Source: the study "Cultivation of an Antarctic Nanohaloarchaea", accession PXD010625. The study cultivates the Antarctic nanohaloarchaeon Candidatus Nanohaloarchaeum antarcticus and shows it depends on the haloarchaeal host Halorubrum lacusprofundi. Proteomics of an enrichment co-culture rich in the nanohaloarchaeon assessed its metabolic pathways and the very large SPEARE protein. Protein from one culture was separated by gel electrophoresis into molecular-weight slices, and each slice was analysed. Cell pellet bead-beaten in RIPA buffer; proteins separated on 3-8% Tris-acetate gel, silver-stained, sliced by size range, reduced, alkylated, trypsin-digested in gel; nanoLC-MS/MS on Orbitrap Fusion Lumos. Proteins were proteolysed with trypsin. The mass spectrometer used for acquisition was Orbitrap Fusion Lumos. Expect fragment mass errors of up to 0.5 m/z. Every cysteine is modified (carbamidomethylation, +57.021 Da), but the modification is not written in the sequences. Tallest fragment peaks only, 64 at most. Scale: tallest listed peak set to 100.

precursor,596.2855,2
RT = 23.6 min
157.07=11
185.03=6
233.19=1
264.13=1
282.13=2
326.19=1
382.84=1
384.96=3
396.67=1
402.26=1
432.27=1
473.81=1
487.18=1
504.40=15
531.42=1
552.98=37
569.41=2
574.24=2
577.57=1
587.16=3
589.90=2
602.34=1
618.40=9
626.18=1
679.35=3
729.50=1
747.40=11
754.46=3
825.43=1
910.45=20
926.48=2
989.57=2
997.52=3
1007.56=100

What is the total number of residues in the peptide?
It contains 10 residues.

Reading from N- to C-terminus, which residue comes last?
R (arginine).

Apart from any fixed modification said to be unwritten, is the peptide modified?
No modification to report.

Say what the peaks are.
- 402.26: y(3)
- 618.40: y(5)
- 747.40: y(6)
- 910.45: y(7)
- 1007.56: y(8)
- 504.40: y(8)++
- 552.98: y(9)++
- 185.03: b(2)
- 574.24: b(5)
- 157.07: a(2)
- 587.16: parent-H2O++

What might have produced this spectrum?
SPPYESEQVR [near certain, 99%]

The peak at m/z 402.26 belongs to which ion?
That's y(3) at m/z 402.26, in other words the last 3 residues (QVR), charge 1+.